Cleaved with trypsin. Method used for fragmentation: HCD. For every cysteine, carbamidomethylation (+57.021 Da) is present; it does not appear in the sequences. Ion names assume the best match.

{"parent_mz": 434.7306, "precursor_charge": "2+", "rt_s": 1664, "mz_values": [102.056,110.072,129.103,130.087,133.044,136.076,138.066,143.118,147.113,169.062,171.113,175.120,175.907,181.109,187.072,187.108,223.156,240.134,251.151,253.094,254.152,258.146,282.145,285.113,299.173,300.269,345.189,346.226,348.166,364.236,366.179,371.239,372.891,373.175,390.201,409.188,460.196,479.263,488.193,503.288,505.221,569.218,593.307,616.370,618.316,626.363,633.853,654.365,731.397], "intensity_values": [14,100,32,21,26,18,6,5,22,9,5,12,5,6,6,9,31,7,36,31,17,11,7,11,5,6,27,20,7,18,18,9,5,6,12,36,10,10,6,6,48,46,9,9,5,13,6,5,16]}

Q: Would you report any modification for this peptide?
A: The answer is no.

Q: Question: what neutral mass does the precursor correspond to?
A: Take the m/z, subtract 1.00728, multiply what remains by 2, and you get 867.447 Da.

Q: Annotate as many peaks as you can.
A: 147.11 y1, 390.20 y3, 503.29 y4, 616.37 y5, 731.40 y6, 253.09 b2, 366.18 b3, 479.26 b4, 240.13 b4²⁺, 593.31 b5, 129.10 y1-H2O, 130.09 y1-NH3, 258.15 y2-H2O, 373.18 y3-NH3, 348.17 b3-H2O, 102.06 immonium E, 110.07 immonium H

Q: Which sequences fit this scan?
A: HDLINEK
Reliability: 0.99
Other possibilities: none

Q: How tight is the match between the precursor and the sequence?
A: From the calculated m/z, 434.7298, an error of +1.9 ppm follows.

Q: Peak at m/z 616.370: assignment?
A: The peak at m/z 616.370 is assigned to y5, which represents the last 5 residues (LINEK), charge 1+.

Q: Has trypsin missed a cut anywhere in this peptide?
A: Zero missed sites.